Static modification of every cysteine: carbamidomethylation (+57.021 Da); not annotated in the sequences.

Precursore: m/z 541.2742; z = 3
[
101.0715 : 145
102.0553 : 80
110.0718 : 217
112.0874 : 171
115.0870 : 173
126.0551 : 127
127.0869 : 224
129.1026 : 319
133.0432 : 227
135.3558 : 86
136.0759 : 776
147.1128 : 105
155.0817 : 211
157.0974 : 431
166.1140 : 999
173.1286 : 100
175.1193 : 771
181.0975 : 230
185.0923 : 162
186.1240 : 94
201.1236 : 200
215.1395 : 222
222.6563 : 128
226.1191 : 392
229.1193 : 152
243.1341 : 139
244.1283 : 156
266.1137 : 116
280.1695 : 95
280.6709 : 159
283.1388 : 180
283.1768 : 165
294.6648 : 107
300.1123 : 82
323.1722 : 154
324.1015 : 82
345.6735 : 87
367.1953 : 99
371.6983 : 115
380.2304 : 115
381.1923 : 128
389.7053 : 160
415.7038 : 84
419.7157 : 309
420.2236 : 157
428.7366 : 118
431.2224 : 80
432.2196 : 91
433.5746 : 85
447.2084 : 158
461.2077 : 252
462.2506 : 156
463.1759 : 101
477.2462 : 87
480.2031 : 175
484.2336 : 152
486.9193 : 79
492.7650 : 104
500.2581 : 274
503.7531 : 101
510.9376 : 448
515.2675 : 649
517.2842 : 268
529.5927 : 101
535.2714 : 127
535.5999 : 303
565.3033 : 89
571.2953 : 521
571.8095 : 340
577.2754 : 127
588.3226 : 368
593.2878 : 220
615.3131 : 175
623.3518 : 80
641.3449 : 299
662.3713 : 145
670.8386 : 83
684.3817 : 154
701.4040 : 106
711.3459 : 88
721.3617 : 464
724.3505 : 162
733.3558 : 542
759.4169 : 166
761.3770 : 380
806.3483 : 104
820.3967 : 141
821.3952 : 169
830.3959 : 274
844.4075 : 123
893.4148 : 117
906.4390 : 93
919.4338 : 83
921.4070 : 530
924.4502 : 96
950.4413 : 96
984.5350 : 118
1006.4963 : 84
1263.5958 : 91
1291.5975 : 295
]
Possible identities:
1) YCRIPACIAGERR: 99%
Formula: C67H112N24O19S2
Theoretical neutral mass: 1620.7977 Da
Share of listed intensity explained: 49%
Measured neutral mass: 1620.801 Da
Stretches of unproven order: G10-E11
Ions assigned:
102.06	imm(E)
112.09	imm(R-NH3)
133.04	imm(C(cam))
136.08	imm(Y)
166.11	y2^2
175.12	y1
294.66	y5^2
324.10	b2
345.67	b5^2
381.19	b6^2
431.22	y7^2
433.57	y11^3
461.21	b7^2
463.18	b3-NH3
480.20	b3
486.92	y12^3
500.26	y4-NH3
515.27	y9^2
517.28	y4
535.27	parent-H2O^3
535.60	parent-NH3^3
571.30	y5-NH3
571.81	y10^2
588.32	y5
593.29	b4
641.34	y11-NH3^2
684.38	y6-NH3
701.40	y6
721.36	y12-NH3^2
724.35	b12^2
761.38	b6
844.41	y7-NH3
893.41	a7
921.41	b7
1263.60	a11
1291.60	b11

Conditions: Species: Homo sapiens. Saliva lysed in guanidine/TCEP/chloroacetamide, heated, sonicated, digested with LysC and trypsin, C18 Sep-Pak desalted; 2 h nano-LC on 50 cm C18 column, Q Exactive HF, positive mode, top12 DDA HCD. Conditions of this sample: material: stimulated saliva; extract: LysC and trypsin digest; method: nano-LC C18 reversed phase, Q Exactive HF, top12 DDA HCD. MS/MS fragmentation: HCD.